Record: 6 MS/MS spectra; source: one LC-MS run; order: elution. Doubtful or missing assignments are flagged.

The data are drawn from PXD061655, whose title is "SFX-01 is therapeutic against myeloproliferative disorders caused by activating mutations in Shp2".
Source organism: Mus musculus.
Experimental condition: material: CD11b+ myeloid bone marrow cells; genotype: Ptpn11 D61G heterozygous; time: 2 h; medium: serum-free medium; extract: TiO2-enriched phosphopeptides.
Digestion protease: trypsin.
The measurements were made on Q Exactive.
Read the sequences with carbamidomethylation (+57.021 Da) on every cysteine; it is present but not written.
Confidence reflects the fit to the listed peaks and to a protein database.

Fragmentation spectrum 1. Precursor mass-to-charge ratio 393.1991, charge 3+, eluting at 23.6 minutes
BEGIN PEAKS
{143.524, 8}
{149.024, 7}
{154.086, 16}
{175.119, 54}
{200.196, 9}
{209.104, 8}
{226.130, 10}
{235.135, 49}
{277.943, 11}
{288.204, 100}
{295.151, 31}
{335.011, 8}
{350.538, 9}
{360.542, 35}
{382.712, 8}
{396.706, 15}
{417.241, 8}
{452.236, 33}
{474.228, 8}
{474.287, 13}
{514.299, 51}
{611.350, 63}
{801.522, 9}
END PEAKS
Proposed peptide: RS[Phospho]SRPPEIR (prob. 65%) / RSS[Phospho]RPPEIR (prob. 35%)
Matched peaks for the first candidate: 175.12 [y1]; 288.20 [y2]; 417.24 [y3]; 514.30 [y4]; 611.35 [y5]; 226.13 [b2-H3PO4]; 235.14 [b4-H3PO4 2+]; 396.71 [b7-H3PO4 2+]; 360.54 [prec-H3PO4 3+]

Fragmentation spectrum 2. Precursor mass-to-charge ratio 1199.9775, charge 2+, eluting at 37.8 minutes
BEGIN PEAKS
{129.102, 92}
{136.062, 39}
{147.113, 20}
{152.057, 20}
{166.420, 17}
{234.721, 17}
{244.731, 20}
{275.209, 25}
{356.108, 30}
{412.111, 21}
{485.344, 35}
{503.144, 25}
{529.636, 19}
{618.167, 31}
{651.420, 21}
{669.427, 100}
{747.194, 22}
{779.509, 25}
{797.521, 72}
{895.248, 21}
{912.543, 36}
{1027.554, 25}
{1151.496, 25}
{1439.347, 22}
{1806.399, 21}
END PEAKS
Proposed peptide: [Gln->pyro-Glu]-QDEM[Oxidation]DES[Phospho]DDDLDDKPSPIKK (prob. 90%)
Matched peaks: 147.11 [y1]; 275.21 [y2]; 485.34 [y4]; 669.43 [y6]; 797.52 [y7]; 912.54 [y8]; 356.11 [b3]; 503.14 [b4]; 618.17 [b5]; 129.10 [y1-H2O]; 651.42 [y6-H2O]; 779.51 [y7-H2O]

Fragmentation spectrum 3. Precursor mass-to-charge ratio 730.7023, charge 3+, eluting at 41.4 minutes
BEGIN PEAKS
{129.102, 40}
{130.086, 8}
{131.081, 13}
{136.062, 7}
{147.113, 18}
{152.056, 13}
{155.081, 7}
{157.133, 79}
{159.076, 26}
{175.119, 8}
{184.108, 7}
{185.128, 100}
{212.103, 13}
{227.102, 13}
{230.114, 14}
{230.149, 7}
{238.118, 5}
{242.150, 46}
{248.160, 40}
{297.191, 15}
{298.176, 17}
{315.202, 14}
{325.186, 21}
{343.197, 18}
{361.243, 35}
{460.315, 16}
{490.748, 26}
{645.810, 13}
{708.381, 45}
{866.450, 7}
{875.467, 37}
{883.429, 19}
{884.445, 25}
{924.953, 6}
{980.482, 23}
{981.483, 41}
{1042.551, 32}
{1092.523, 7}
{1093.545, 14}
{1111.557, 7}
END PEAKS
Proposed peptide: IAGTPGTGGRLS[Phospho]PENNQVLTK (prob. 80%) / IAGTPGT[Phospho]GGRLSPENNQVLTK (prob. 10%)
Matched peaks for the first candidate: 147.11 [y1]; 248.16 [y2]; 361.24 [y3]; 460.32 [y4]; 1042.55 [y9]; 185.13 [b2]; 242.15 [b3]; 343.20 [b4]; 129.10 [y1-H2O]; 130.09 [y1-NH3]; 230.15 [y2-H2O]; 875.47 [y17-H3PO4 2+]; 325.19 [b4-H2O]; 157.13 [a2]; 315.20 [a4]; 131.08 [internal GT-CO]; 155.08 [internal PG]; 159.08 [internal GT]; 212.10 [internal AGT-H2O]; 227.10 [internal PE]; 230.11 [internal AGT]

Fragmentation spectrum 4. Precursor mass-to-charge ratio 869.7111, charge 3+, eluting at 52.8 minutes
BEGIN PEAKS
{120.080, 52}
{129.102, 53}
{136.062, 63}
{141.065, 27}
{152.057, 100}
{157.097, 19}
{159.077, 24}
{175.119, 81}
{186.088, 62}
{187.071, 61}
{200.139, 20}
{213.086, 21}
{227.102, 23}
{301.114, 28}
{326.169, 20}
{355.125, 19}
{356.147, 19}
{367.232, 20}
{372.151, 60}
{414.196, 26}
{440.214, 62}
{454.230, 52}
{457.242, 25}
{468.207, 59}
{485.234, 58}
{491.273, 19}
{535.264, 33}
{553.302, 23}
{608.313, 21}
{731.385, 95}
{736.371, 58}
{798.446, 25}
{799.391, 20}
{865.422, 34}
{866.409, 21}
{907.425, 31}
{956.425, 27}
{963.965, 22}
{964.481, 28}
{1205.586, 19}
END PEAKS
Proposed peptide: ADANLLTDTGTESS[Phospho]PRS[Phospho]PVCSLR (prob. 25%) / ADANLLTDTGTES[Phospho]SPRS[Phospho]PVCSLR (prob. 15%) / ADANLLT[Phospho]DTGTESSPRS[Phospho]PVCSLR (prob. 10%) / ADANLLTDTGTES[Phospho]S[Phospho]PRSPVCSLR (prob. 10%)
Matched peaks for the first candidate: 175.12 [y1]; 535.26 [y4]; 731.39 [y6]; 187.07 [b2]; 372.15 [b4]; 485.23 [b5]; 355.13 [b4-NH3]; 468.21 [b5-NH3]; 159.08 [a2]; 457.24 [a5]; 301.11 [internal DAN]; 414.20 [internal DANL]

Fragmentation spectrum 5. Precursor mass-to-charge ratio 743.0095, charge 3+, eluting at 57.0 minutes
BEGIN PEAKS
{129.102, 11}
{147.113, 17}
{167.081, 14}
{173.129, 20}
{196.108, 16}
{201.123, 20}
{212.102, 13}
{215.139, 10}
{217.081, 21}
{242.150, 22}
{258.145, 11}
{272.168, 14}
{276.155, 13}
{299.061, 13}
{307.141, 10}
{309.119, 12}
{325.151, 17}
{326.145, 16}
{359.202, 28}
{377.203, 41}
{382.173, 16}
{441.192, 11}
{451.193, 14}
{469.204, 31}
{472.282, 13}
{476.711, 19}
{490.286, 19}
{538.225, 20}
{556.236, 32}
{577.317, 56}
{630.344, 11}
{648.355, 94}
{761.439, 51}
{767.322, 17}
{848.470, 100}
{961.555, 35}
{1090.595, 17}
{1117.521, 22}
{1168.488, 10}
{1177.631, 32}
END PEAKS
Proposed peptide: GS[Phospho]PTGSSPNNASELSLASLTEK (prob. 50%) / GSPTGSS[Phospho]PNNASELSLASLTEK (prob. 30%) / GSPTGS[Phospho]SPNNASELSLASLTEK (prob. 10%) / GSPT[Phospho]GSSPNNASELSLASLTEK (prob. 5%)
Matched peaks for the first candidate: 147.11 [y1]; 276.16 [y2]; 377.20 [y3]; 490.29 [y4]; 577.32 [y5]; 648.36 [y6]; 761.44 [y7]; 848.47 [y8]; 961.56 [y9]; 1090.60 [y10]; 1177.63 [y11]; 129.10 [y1-H2O]; 258.15 [y2-H2O]; 630.34 [y6-H2O]; 325.15 [b4-H3PO4]; 382.17 [b5-H3PO4]; 469.20 [b6-H3PO4]; 556.24 [b7-H3PO4]; 1168.49 [b13-H3PO4]; 173.13 [internal LS-CO]; 201.12 [internal LS]; 212.10 [internal PN]; 215.14 [internal LT]; 217.08 [internal SE]; 326.15 [internal PNN]

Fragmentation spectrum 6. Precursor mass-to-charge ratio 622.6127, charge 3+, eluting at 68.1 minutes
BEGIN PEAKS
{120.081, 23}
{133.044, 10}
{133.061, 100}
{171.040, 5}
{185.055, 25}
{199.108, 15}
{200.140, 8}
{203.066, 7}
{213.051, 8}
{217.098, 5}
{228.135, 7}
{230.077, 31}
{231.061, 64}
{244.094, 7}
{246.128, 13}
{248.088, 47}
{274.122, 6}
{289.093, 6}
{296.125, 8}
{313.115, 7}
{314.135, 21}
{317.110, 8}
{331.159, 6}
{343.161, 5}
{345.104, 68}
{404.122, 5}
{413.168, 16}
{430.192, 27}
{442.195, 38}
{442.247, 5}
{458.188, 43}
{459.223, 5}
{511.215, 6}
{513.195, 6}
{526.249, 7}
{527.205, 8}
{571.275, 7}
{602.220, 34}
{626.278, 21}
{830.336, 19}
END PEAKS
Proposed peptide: DDNIIFSVPTDQCIDN (prob. 90%)
Matched peaks: 133.06 [y1]; 248.09 [y2]; 231.06 [b2]; 345.10 [b3]; 458.19 [b4]; 571.28 [b5]; 230.08 [y2-H2O]; 343.16 [y3-H2O]; 213.05 [b2-H2O]; 203.07 [a2]; 317.11 [a3]; 430.19 [a4]; 199.11 [internal PT]; 200.14 [internal NI-CO]; 228.14 [internal NI]; 244.09 [internal DQ]; 246.13 [internal CI-CO]; 274.12 [internal CI]; 296.13 [internal PTD-H2O]; 314.14 [internal PTD]; 404.12 [internal DQC]; 442.20 [internal PTDQ]; 602.22 [internal PTDQC]; 120.08 [Imm-F]; 133.04 [Imm-C(cam)]